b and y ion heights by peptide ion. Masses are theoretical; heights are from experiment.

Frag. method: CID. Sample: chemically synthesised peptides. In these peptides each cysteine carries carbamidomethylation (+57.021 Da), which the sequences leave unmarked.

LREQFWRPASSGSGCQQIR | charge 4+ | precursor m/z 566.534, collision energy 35
1) 175.1190:10% [y1]
2) 200.1212:3% [b3^2]
3) 264.1505:6% [b4^2]
4) 270.1924:3% [b2]
5) 272.6637:6% [y4^2]
6) 288.2030:21% [y2]
7) 339.5190:2% [b7^3]
8) 352.6790:15% [y5^2]
9) 381.1898:23% [y6^2]
10) 395.5490:31% [b9^3]
11) 399.2350:4% [b3]
12) 416.2616:36% [y3]
13) 424.5596:14% [b10^3]
14) 424.7058:14% [y7^2]
15) 430.7243:3% [b6^2]
16) 453.2165:30% [y8^2]
17) 453.5703:30% [b11^3]
18) 468.5651:6% [y13^3]
19) 472.5775:5% [b12^3]
20) 496.7325:11% [y9^2]
21) 508.7749:24% [b7^2]
22) 520.5953:70% [b14^3]
23) 527.2936:23% [b4]
24) 530.5916:25% [y14^3]
25) 544.3202:100% [y4]
26) 573.9388:14% [b15^3]
27) 575.7671:6% [y11^2]
28) 579.6144:7% [y15^3]
29) 592.8198:7% [b9^2]
30) 616.6251:19% [b16^3]
31) 622.3005:14% [y16^3]
32) 624.2935:8% [y12^2]
33) 636.3358:19% [b10^2]
34) 665.3148:8% [y17^3]
35) 674.3621:10% [b5]
36) 679.8518:16% [b11^2]
37) 704.3508:29% [y5]
38) 708.3625:35% [b12^2]
39) 717.3484:12% [y18^3]
40) 751.8786:53% [b13^2]
41) 761.3723:16% [y6]
42) 780.3893:23% [b14^2]
43) 795.3837:1% [y14^2]
44) 848.4043:3% [y7]
45) 868.9179:3% [y15^2]
46) 905.4258:7% [y8]
47) 932.9472:1% [y16^2]
48) 1079.4899:1% [y10]
49) 1150.5270:1% [y11]
50) 1358.6964:1% [b11]

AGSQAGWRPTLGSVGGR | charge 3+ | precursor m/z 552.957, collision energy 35
1) 159.0923:1% [immonium W]
2) 175.1190:1% [y1]
3) 216.0979:2% [b3]
4) 232.1404:1% [y2]
5) 238.1348:1% [y5^2]
6) 289.1619:3% [y3]
7) 323.1876:1% [y7^2]
8) 344.1565:4% [b4]
9) 388.2303:2% [y4]
10) 407.7014:7% [b8^2]
11) 415.1936:10% [b5]
12) 422.2378:8% [y9^2]
13) 456.2278:2% [b9^2]
14) 472.2150:3% [b6]
15) 475.2623:11% [y5]
16) 500.2883:21% [y10^2]
17) 506.7516:6% [b10^2]
18) 532.2838:18% [y6]
19) 563.2936:7% [b11^2]
20) 591.8044:3% [b12^2]
21) 593.3280:14% [y11^2]
22) 621.8387:100% [y12^2]
23) 635.3204:3% [b13^2]
24) 645.3679:4% [y7]
25) 657.3573:59% [y13^2]
26) 658.2944:12% [b7]
27) 684.8546:4% [b14^2]
28) 713.3653:12% [b15^2]
29) 721.3866:12% [y14^2]
30) 741.8760:1% [b16^2]
31) 746.4155:5% [y8]
32) 764.9026:8% [y15^2]
33) 793.4133:3% [y16^2]
34) 814.3954:4% [b8]
35) 843.4683:8% [y9]
36) 911.4482:1% [b9]
37) 999.5694:1% [y10]
38) 1012.4959:1% [b10]
39) 1182.6014:1% [b12]
40) 1269.6334:1% [b13]

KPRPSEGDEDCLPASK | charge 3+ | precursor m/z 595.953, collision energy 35
1) 201.6210:1% [y4^2]
2) 226.1550:1% [b2]
3) 234.1448:4% [y2]
4) 240.1581:1% [b4^2]
5) 258.1630:1% [y5^2]
6) 283.6741:1% [b5^2]
7) 305.1819:2% [y3]
8) 338.1783:1% [y6^2]
9) 348.1954:2% [b6^2]
10) 376.7061:1% [b7^2]
11) 382.2561:1% [b3]
12) 395.6918:2% [y7^2]
13) 402.2347:34% [y4]
14) 434.2196:21% [b8^2]
15) 460.2131:1% [y8^2]
16) 479.3089:1% [b4]
17) 498.7409:13% [b9^2]
18) 515.3188:9% [y5]
19) 517.7266:1% [y9^2]
20) 546.2373:1% [y10^2]
21) 556.2543:21% [b10^2]
22) 566.3409:1% [b5]
23) 610.7586:1% [y11^2]
24) 636.2697:9% [b11^2]
25) 654.2747:1% [y12^2]
26) 675.3494:22% [y6]
27) 692.8117:33% [b12^2]
28) 695.3835:2% [b6]
29) 702.8010:4% [y13^2]
30) 741.3381:3% [b13^2]
31) 752.4050:2% [b7]
32) 776.8566:12% [b14^2]
33) 780.8516:8% [y14^2]
34) 790.3763:18% [y7]
35) 820.3727:21% [b15^2]
36) 829.3779:100% [y15^2]
37) 867.4319:4% [b8]
38) 919.4189:13% [y8]
39) 996.4745:2% [b9]
40) 1034.4459:1% [y9]
41) 1091.4674:2% [y10]
42) 1111.5015:1% [b10]
43) 1220.5100:1% [y11]
44) 1271.5321:1% [b11]
45) 1307.5420:1% [y12]
46) 1384.6162:1% [b12]
47) 1404.5947:1% [y13]

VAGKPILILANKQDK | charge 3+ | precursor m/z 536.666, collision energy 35
1) 171.1128:5% [b2]
2) 227.1446:1% [b5^2]
3) 228.1343:1% [b3]
4) 262.1397:3% [y2]
5) 283.6867:1% [b6^2]
6) 316.6718:2% [y5^2]
7) 340.2287:3% [b7^2]
8) 352.1903:5% [y6^2]
9) 356.2292:3% [b4]
10) 390.1983:3% [y3]
11) 396.7707:4% [b8^2]
12) 408.7323:15% [y7^2]
13) 453.2820:6% [b5]
14) 453.3128:6% [b9^2]
15) 465.2744:9% [y8^2]
16) 488.8313:2% [b10^2]
17) 518.2933:10% [y4]
18) 521.8164:3% [y9^2]
19) 566.3661:3% [b6]
20) 578.3585:2% [y10^2]
21) 609.9003:3% [b12^2]
22) 626.8848:82% [y11^2]
23) 632.3362:21% [y5]
24) 679.4501:28% [b7]
25) 690.9323:9% [y12^2]
26) 703.3734:36% [y6]
27) 719.4431:100% [y13^2]
28) 731.4431:25% [b14^2]
29) 754.9616:36% [y14^2]
30) 792.5342:26% [b8]
31) 816.4574:22% [y7]
32) 905.6182:5% [b9]
33) 929.5414:4% [y8]
34) 976.6553:1% [b10]
35) 1042.6255:1% [y9]
36) 1090.6982:1% [b11]
37) 1155.7096:1% [y10]
38) 1218.7932:1% [b12]
39) 1252.7623:1% [y11]
40) 1346.8518:1% [b13]